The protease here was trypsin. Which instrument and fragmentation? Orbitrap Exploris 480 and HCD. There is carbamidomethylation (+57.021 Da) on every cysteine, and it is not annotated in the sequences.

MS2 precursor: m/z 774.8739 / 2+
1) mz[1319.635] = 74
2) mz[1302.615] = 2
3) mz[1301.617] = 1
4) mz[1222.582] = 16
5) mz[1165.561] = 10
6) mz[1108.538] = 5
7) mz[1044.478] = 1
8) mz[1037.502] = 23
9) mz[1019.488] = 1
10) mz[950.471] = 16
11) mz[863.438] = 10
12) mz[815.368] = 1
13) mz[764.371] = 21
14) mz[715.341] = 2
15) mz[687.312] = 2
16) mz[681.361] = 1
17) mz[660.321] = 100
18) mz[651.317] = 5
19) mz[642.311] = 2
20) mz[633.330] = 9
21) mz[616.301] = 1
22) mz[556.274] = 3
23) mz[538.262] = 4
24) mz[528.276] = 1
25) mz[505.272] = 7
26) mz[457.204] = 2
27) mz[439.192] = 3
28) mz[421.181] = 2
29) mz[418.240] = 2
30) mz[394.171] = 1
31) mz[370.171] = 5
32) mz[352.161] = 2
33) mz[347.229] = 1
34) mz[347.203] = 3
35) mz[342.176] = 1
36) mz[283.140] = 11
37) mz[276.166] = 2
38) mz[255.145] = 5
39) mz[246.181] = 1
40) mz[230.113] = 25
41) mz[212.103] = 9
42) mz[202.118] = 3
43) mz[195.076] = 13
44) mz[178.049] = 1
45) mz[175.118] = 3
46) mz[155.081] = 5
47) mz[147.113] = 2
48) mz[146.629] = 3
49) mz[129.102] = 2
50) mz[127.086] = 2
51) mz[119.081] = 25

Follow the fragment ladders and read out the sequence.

The precursor ion at m/z 774.8739 carries charge 2+, so its neutral mass is 1547.733 Da.

y series, read from the C-terminus, starting from water plus a proton (19.018):
y1 175.118: +156.100 = R
y2 276.166: +101.048 = T
y3 347.203: +71.037 = A
y4 418.240: +71.037 = A
y5 505.272: +87.032 = S
y6 633.330: +128.058 = Q
y7 764.371: +131.041 = M
y8 863.438: +99.067 = V
y9 950.471: +87.033 = S
y10 1037.502: +87.031 = S
y11 1108.538: +71.036 = A
y12 1165.561: +57.023 = G
y13 1222.582: +57.021 = G
y14 1319.635: +97.053 = P
Last y ion to MH+: 229.11 = possibly Q + T

Reading the b ions from the N-terminus, with a proton (1.007) as the start:
b2 230.113: +229.106 = possibly Q + T
b? 1044.478: +814.365 = unidentified residues

From these steps alone: (229.106 Da)PGGASSVMQSAATR.

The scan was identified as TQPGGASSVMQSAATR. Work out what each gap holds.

229.106 Da is TQ, whose residues add up to 229.106.
Whole peptide: calculated 1547.736 Da, measured 1547.733.

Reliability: confident, 99%
Fragment assignments:
175.118	y1+
276.166	y2+
347.203	y3+
418.240	y4+
505.272	y5+
633.330	y6+
764.371	y7+
863.438	y8+
950.471	y9+
1037.502	y10+
1108.538	y11+
1165.561	y12+
1222.582	y13+
1319.635	y14+
660.321	y14++
230.113	b2+
1044.478	b11+
616.301	y6-NH3+
1019.488	y10-H2O+
1301.617	y14-H2O+
1302.615	y14-NH3+
651.317	y14-H2O++
715.341	y15-H2O++
212.103	b2-H2O+
202.118	a2+
127.086	internal PG-CO
155.081	internal PG
283.140	internal QPG
370.171	internal PGGAS
457.204	internal PGGASS